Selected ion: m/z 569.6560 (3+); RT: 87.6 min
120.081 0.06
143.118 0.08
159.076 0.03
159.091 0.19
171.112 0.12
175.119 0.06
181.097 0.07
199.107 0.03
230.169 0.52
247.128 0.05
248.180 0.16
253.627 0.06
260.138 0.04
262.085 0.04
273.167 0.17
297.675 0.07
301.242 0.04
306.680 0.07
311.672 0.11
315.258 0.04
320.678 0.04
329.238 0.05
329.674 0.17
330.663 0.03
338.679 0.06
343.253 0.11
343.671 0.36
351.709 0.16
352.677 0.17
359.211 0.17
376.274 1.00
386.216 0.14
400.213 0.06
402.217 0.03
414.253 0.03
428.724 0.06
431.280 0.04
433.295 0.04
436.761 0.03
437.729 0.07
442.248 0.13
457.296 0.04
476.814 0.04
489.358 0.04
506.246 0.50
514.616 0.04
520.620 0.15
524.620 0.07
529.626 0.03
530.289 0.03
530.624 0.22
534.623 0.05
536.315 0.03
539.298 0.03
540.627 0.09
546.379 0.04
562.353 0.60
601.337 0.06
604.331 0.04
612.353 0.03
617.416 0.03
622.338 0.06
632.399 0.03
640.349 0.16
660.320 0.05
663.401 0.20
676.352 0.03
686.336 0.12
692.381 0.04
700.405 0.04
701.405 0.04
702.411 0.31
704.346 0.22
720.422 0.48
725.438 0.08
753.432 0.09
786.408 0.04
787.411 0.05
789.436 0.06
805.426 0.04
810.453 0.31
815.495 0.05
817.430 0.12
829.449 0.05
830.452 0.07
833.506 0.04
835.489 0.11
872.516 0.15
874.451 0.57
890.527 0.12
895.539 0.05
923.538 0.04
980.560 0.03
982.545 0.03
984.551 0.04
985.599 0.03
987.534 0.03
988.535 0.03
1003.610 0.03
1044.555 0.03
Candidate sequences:
#1 [TMT6plex]-EM[Oxidation]PTLGLGTWK[TMT6plex]: 99%
Molecular formula: C72[13C]8H129N15[15N]2O21S
Monoisotopic mass: 1705.9479 Da
Error: -1.0 ppm
Cleavages seen: 9 of 10
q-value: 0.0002
Protein: LD24696p (Ar4, Q7JVH6)
Protein positions: 15-25
Organism: Drosophila melanogaster
Observed mass: 1705.946 Da
Order not shown by the fragments: P3-T4
Annotated peaks: 143.12 -> internal LG-28, 159.08 -> internal GT, 159.09 -> immonium W, 171.11 -> internal LG, 181.10 -> internal PT-18, 199.11 -> internal PT, 230.17 -> intact tag, 273.17 -> y2-17^2, 351.71 -> y4-18^2, 359.21 -> b1, 376.27 -> y1, 436.76 -> y6-18^2, 442.25 -> b2-64, 506.25 -> b2, 539.30 -> b3-64, 562.35 -> y2, 640.35 -> b4-64, 663.40 -> y3, 676.35 -> a4, 686.34 -> b4-18, 702.41 -> y4-18, 704.35 -> b4, 720.42 -> y4, 753.43 -> b5-64, 789.44 -> a5, 810.45 -> b6-64, 815.50 -> y5-18, 817.43 -> b5, 833.51 -> y5, 872.52 -> y6-18, 874.45 -> b6, 890.53 -> y6, 923.54 -> b7-64, 980.56 -> b8-64, 985.60 -> y7-18, 987.53 -> b7, 988.54 -> b7+i, 1003.61 -> y7, 1044.56 -> b8

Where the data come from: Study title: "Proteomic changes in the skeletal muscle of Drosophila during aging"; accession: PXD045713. The sample derives from Drosophila melanogaster. Recorded for this sample: run type: fraction series; strain: w1118; material: thorax (skeletal muscle), male; mixed conditions: age 1 week and 8 weeks; fraction: 5. The proteins had been digested by trypsin. Acquisition details: instrument Orbitrap Fusion, fragmentation HCD.